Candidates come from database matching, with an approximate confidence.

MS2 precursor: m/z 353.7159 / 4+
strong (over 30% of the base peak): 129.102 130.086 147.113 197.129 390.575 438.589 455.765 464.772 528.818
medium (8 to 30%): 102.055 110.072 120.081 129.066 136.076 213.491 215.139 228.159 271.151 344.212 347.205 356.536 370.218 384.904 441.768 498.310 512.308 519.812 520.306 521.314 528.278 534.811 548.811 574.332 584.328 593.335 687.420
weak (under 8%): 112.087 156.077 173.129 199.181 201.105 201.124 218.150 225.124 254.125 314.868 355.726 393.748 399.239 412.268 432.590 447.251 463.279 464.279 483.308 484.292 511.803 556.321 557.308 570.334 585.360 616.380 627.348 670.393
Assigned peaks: y1 +K = 147.113, y5 = 574.332, y6 +I = 687.420, y6++ = 344.212, y7++ +V = 393.748, y8+++ +R = 314.868, y9++ +N = 528.818, y10++ +I = 585.360, y10+++ = 390.575, y1-H2O = 129.102, y1-NH3 = 130.086, y5-H2O = 556.321, y5-NH3 = 557.308, y6-NH3 = 670.393, y8-NH3++ = 463.279, y9-H2O++ = 519.812, y9-NH3++ = 520.306, b2-H2O = 225.124, a1 = 102.055, a2 = 215.139, int. NRV = 370.218, int. IARA = 412.268, int. INRV = 483.308, R-NH3 immonium = 112.087
Candidates:
  EIINRVIARAEK [99%]
Chemical formula: C61H110N20O18; Theoretical neutral mass: 1410.8307 Da; Precursor mass error: +2.7 ppm; Intensity explained: 43%; Protein: Rabphilin-3A (Rph3a, P47708); Location: 52-63; Protein's organism: Mus musculus; Neutral mass: 1410.834 Da

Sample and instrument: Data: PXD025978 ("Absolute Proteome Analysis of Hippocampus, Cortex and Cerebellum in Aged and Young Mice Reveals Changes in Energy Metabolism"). Derived from Mus musculus. Recorded for this sample: strain: C57BL/10J; extract: SDS lysate, MED FASP LysC and trypsin digest. The enzyme used for digestion was trypsin. MS instrument: Q Exactive HF | fragmentation: HCD.